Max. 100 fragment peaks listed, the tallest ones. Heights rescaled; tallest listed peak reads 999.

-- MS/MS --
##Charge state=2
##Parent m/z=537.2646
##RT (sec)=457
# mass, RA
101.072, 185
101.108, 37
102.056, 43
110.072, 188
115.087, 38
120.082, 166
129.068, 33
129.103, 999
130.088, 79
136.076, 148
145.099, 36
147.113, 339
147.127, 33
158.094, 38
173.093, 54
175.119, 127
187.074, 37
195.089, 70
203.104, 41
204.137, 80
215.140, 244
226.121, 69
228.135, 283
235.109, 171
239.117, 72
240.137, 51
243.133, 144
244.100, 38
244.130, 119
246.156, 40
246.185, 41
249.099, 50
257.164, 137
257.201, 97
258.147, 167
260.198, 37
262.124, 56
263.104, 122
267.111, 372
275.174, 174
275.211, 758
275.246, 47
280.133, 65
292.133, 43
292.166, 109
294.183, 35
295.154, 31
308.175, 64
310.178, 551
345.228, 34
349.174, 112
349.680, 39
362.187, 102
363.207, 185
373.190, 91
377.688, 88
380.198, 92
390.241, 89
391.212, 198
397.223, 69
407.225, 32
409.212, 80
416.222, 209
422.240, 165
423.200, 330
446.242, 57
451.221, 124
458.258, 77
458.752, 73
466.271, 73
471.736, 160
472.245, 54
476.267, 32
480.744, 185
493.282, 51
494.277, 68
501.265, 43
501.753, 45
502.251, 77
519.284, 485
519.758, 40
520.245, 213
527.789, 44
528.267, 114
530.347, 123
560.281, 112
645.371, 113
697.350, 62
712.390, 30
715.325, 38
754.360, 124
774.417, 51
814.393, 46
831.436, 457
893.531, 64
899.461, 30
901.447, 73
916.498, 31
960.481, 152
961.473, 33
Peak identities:
y1 +R: 175.119
y4 +SPS: 446.242
y5 +N: 560.281
y6 +H: 697.350
y6^2: 349.174
y7 +G: 754.360
y7^2: 377.688
y8 +F: 901.447
y8^2: 451.221
y9^2 +T: 501.753
b2 +AT: 173.093
b7: 715.325
y1-17: 158.094
a2: 145.099
a3: 292.166
precursor-18^2: 528.267
immonium H: 110.072
immonium F: 120.082
Plausible peptides: {"ATFGHNSPSR": "fairly confident"}
Elemental formula: C45H68N16O15; Theoretical neutral mass: 1072.5050 Da; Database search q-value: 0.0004; Source protein: pyridoxal kinase (DVU_0769, Q72E10); Location: 257-266; Organism: Nitratidesulfovibrio vulgaris

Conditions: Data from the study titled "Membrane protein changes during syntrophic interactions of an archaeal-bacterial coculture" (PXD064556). Species in the dataset: Nitratidesulfovibrio vulgaris str. Hildenborough and Methanococcus maripaludis S2. Experimental condition: material: whole cells; medium: CCMA medium, anaerobic, 37 °C; time: stationary phase. The digesting enzyme was trypsin. The peptide ions were fragmented by HCD; the mass spectrometer was Orbitrap Exploris 480.